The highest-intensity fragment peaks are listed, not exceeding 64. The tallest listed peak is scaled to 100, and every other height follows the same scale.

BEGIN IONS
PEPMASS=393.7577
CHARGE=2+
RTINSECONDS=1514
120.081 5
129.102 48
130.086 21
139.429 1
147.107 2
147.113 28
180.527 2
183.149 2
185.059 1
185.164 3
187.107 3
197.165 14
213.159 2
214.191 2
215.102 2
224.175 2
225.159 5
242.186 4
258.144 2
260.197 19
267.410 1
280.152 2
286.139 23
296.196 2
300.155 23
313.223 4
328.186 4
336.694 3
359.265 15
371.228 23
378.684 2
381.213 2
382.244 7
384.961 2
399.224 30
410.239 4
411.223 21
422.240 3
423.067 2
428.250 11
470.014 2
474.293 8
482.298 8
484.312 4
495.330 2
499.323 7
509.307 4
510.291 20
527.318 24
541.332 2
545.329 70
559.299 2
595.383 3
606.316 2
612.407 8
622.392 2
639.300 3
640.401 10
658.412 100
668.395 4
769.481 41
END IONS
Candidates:
1. KLADVIK | confident, 98%
Elemental formula: C36H67N9O10
Error: -0.3 ppm
Bonds covered: 6 of 6
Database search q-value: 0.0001
Ion assignments:
129.102 → y1-H2O
130.086 → y1-NH3
147.113 → y1
185.164 → internal VI-CO
187.107 → internal DV-CO
213.159 → internal VI
214.191 → a2
215.102 → internal DV
224.175 → b2-H2O
225.159 → b2-NH3
242.186 → b2
260.197 → y2
286.139 → internal ADV
296.196 → b3-NH3
300.155 → internal LAD
313.223 → b3
328.186 → internal DVI
359.265 → y3
399.224 → internal LADV
410.239 → b4-H2O
411.223 → b4-NH3
428.250 → b4
474.293 → y4
499.323 → a5
509.307 → b5-H2O
510.291 → b5-NH3
527.318 → b5
545.329 → y5
612.407 → a6
622.392 → b6-H2O
640.401 → b6
658.412 → y6

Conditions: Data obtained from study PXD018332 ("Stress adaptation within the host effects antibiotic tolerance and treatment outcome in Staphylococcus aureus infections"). Taxonomy: Staphylococcus aureus. Recorded for this sample: extract: insoluble protein fraction, trypsin digest. enzyme=trypsin. Instrument for these spectra: Q Exactive.